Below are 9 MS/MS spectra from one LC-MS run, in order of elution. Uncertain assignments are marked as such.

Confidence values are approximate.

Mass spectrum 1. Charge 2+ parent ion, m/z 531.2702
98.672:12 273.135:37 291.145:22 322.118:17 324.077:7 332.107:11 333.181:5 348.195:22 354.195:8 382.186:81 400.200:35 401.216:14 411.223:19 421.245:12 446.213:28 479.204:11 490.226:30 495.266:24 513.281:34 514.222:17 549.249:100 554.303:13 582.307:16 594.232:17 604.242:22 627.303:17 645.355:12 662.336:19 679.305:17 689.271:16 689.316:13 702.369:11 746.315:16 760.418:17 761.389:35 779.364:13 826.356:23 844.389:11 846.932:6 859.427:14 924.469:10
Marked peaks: 549.249 [y(5)], 662.336 [y(6)], 761.389 [y(7)], 924.469 [y(8)], 400.200 [b(3)], 513.281 [b(4)], 382.186 [b(3)-H2O], 495.266 [b(4)-H2O], 273.135 [a(2)], 332.107 [int(DTD)]
Best match: HYVIADTDK
How sure: 0.80

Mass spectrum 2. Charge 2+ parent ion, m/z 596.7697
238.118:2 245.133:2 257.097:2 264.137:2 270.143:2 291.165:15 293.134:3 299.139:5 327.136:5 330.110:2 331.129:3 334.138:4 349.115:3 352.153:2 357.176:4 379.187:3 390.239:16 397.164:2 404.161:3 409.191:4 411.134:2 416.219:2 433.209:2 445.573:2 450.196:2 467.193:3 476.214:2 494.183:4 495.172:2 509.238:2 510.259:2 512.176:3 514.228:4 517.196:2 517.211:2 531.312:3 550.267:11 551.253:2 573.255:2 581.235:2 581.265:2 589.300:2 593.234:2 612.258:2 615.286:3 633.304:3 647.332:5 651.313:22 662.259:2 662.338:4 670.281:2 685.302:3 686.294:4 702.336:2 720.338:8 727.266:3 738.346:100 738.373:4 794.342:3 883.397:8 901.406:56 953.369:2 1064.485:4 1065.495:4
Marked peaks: 291.165 [y(3)], 390.239 [y(4)], 550.267 [y(5)], 651.313 [y(6)], 738.346 [y(7)], 901.406 [y(8)], 1064.485 [y(9)], 633.304 [y(6)-H2O], 720.338 [y(7)-H2O], 883.397 [y(8)-H2O], 264.137 [a(3)], 299.139 [int(YY-CO)], 327.136 [int(YY)], 334.138 [int(YST-H2O)], 349.115 [int(STC(cam))], 352.153 [int(YST)], 404.161 [int(C(cam)VSG)], 1065.495 [y(9) isotope]
Best match: GAYYSTC(cam)VSGK
How sure: 0.99
PTMs: carbamidomethylation on C7
Stretches of unproven order: G1-A2, S9-K11

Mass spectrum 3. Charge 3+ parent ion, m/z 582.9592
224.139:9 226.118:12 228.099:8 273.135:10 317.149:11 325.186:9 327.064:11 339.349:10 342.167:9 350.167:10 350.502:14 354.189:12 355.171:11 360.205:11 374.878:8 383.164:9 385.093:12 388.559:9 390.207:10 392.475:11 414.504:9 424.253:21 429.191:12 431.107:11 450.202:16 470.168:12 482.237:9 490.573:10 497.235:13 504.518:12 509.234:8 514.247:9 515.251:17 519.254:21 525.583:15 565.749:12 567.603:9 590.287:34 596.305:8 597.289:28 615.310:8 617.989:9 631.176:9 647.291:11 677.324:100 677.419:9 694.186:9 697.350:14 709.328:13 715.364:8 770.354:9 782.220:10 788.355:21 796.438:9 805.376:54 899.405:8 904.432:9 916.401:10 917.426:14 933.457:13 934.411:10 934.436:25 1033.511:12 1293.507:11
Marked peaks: 390.207 [y(3)], 519.254 [y(4)], 590.287 [y(5)], 677.324 [y(6)], 805.376 [y(7)], 515.251 [b(6)], 715.364 [b(8)], 788.355 [y(7)-NH3], 916.401 [y(8)-NH3], 226.118 [b(3)-H2O], 497.235 [b(6)-H2O], 596.305 [b(7)-H2O], 697.350 [b(8)-H2O]
Best match: VGSEAAVTVQQSAESQR
How sure: 0.90
PTMs: none
Stretches of unproven order: V1-A6, V7-T8, V9-Q10, S15-R17

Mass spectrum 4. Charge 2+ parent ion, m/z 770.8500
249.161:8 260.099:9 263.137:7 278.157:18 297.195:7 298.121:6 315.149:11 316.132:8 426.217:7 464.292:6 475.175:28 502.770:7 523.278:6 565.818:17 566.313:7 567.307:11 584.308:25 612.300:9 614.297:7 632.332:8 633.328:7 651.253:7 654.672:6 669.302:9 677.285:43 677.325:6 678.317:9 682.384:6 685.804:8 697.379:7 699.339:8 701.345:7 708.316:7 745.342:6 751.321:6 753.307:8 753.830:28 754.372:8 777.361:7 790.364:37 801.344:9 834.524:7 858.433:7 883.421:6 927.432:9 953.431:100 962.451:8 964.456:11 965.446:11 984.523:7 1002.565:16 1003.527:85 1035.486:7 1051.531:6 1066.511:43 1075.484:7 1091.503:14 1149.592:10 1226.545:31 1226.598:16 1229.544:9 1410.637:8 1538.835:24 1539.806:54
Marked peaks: 677.285 [y(6)], 790.364 [y(7)], 953.431 [y(8)], 1066.511 [y(9)], 1226.545 [y(10)], 475.175 [b(3)], 751.321 [b(5)], 298.121 [b(2)-NH3]
Best match: WQC(cam)IYISNDADR
How sure: 0.90
PTMs: carbamidomethylation on C3
Stretches of unproven order: W1-Q2, S7-R12

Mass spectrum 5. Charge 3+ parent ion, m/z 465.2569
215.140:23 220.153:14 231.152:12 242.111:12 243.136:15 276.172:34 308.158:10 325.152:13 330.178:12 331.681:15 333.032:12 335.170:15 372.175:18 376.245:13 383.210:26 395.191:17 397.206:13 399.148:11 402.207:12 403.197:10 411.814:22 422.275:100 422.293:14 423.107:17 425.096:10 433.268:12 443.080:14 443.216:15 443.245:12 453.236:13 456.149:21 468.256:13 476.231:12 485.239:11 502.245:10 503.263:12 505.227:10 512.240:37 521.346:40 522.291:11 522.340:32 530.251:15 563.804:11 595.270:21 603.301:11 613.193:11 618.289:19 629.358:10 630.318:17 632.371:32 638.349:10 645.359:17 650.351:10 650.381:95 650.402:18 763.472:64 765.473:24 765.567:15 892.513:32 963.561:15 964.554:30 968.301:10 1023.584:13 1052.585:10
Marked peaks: 422.275 [y(3)], 521.346 [y(4)], 650.381 [y(5)], 763.472 [y(6)], 892.513 [y(7)], 963.561 [y(8)], 243.136 [b(2)], 502.245 [b(5)], 632.371 [y(5)-H2O], 215.140 [a(2)], 372.175 [int(ELE)], 443.216 [int(AELE)]
Best match: ELTSAELEVFKK
How sure: 0.99
PTMs: none
Stretches of unproven order: E1-L2, T3-S4, F10-K12

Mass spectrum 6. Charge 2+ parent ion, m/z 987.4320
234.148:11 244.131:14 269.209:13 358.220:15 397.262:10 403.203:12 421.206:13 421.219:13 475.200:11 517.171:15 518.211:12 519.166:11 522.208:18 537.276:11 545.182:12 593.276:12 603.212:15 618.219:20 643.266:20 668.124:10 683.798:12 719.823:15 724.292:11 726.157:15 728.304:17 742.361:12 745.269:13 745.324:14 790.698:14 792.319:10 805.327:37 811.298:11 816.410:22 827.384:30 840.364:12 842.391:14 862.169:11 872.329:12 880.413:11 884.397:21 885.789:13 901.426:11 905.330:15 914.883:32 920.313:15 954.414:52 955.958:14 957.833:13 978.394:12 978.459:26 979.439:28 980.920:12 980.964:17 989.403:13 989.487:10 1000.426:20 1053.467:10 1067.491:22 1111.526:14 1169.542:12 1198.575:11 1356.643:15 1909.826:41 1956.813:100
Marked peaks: 234.148 [y(2)], 840.364 [y(8)], 954.414 [y(9)], 1067.491 [y(10)], 244.131 [b(2)], 518.211 [y(5)-NH3], 719.823 [y(13)-NH3++], 603.212 [b(5)-NH3]
Best match: DKC(cam)DTWTINSFADGESK
How sure: 0.90
PTMs: carbamidomethylation on C3
Stretches of unproven order: D1-K2, C3-T7, S10-E15, S16-K17

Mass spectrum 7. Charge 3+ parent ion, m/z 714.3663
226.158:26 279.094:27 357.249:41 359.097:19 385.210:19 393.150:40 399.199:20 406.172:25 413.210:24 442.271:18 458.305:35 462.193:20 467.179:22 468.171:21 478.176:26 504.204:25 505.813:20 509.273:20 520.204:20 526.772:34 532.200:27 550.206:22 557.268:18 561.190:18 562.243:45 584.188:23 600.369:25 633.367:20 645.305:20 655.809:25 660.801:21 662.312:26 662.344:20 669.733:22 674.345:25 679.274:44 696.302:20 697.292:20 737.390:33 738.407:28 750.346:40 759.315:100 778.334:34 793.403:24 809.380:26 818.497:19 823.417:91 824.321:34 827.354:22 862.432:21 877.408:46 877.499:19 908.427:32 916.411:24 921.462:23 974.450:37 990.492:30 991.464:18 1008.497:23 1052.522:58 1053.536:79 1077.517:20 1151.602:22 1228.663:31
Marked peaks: 357.249 [y(3)], 458.305 [y(4)], 823.417 [y(7)], 1052.522 [y(9)], 526.772 [y(9)++], 1151.602 [y(10)], 778.334 [b(7)], 877.408 [b(8)], 990.492 [b(9)], 750.346 [a(7)], 385.210 [int(DGIV)], 406.172 [int(QNY)], 442.271 [int(LVTQ)], 467.179 [int(SYDT)]
Best match: SQNYDGIVLVTQSYDTLPK
How sure: 0.90
PTMs: none
Stretches of unproven order: S1-I7, T11-Q12, S13-D15, L17-K19

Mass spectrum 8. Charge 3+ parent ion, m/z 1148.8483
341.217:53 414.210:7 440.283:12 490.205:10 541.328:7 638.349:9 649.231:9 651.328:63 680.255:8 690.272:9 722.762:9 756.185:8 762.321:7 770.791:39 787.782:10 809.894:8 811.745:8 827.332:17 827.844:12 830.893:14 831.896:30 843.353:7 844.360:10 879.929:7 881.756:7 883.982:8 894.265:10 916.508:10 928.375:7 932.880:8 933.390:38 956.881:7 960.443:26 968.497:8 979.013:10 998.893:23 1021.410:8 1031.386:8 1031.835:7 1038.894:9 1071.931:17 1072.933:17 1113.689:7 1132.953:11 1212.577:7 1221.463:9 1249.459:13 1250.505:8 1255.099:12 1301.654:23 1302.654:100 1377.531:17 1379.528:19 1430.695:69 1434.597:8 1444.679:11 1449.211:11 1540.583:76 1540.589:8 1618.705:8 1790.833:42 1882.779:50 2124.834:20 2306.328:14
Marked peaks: 341.217 [y(3)], 440.283 [y(4)], 541.328 [y(5)], 916.508 [y(8)], 1301.654 [y(11)], 651.328 [y(11)++], 1430.695 [y(12)], 831.896 [y(14)++], 1790.833 [y(15)], 1249.459 [b(11)], 1377.531 [b(12)], 1540.583 [b(13)], 1882.779 [b(16)], 2124.834 [b(18)-H2O], 1221.463 [a(11)], 1302.654 [y(11) isotope]
Best match: ETTGC(cam)NDDQDLQYLQTMEPQC(cam)FDLTVPPK selected as M+1
How sure: 0.90
PTMs: carbamidomethylation on C5 and carbamidomethylation on C21
Stretches of unproven order: E1-L11, P19-C21, F22-L24, P27-K29

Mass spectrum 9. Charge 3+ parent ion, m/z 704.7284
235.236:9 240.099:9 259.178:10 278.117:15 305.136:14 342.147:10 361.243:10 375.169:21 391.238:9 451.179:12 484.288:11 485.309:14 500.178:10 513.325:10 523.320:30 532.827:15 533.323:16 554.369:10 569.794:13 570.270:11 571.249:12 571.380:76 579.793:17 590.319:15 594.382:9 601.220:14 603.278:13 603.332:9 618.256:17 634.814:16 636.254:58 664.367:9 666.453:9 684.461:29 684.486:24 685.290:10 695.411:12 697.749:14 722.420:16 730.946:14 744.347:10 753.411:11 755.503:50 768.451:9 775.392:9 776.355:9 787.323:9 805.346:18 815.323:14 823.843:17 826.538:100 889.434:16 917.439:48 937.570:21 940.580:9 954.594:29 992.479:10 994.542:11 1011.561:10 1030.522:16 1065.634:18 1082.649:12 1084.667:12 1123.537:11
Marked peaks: 361.243 [y(3)], 571.380 [y(5)], 684.461 [y(6)], 755.503 [y(7)], 826.538 [y(8)], 954.594 [y(9)], 1082.649 [y(10)], 278.117 [b(2)], 636.254 [b(6)], 917.439 [b(9)], 1030.522 [b(10)], 666.453 [y(6)-H2O], 937.570 [y(9)-NH3], 1065.634 [y(10)-NH3], 532.827 [y(10)-H2O++], 533.323 [y(10)-NH3++], 618.256 [b(6)-H2O], 787.323 [b(8)-NH3], 889.434 [a(9)], 523.320 [int(PALLQ)]
Best match: YNAADTPALLQQAALPLLTK
How sure: 0.99
PTMs: none
Stretches of unproven order: Y1-N2, A3-T6, P7-L9, P16-L17, L18-K20

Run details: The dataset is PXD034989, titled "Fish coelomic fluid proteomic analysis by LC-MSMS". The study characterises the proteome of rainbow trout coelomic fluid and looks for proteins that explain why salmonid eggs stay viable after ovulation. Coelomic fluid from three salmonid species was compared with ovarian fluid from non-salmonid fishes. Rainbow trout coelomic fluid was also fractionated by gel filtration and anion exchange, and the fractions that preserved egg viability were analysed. Digestion enzyme: trypsin. Measured on timsTOF Pro.